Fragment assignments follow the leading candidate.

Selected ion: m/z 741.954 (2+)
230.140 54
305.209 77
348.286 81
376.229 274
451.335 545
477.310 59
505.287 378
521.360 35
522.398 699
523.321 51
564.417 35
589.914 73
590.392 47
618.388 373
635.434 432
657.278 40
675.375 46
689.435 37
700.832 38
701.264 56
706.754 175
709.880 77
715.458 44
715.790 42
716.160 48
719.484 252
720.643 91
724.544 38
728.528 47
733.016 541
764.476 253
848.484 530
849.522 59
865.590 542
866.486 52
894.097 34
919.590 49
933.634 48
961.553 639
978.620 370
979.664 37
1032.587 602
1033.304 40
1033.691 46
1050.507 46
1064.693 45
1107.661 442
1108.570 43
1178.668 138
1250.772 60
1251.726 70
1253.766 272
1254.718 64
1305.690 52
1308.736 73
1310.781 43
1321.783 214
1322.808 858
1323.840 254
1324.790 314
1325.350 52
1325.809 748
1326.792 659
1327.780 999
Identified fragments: 451.335 y1+; 635.434 y3+; 764.476 y4+; 978.620 y6+; 1107.661 y7+; 505.287 b2+; 618.388 b3+; 848.484 b5+; 961.553 b6+; 1032.587 b7+; 477.310 a2+; 590.392 a3+
Suggested sequence: [+304.2071]-AELTEIAK[+304.2071] - very strong, 99%
Elemental formula: C54[13C]14H117N11[15N]4O20 | Calculated monoisotopic mass: 1481.8950 Da | Cleavages seen: 7 of 7 | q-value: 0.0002 | Protein's organism: Streptomyces formicae

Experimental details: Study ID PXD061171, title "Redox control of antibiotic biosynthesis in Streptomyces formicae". Species sampled: Streptomyces formicae. Sample details: material: whole-cell biomass; medium: SFM agar; time: 5 days growth. Digestion: trypsin. Instrument: Orbitrap Eclipse; fragmentation: CID.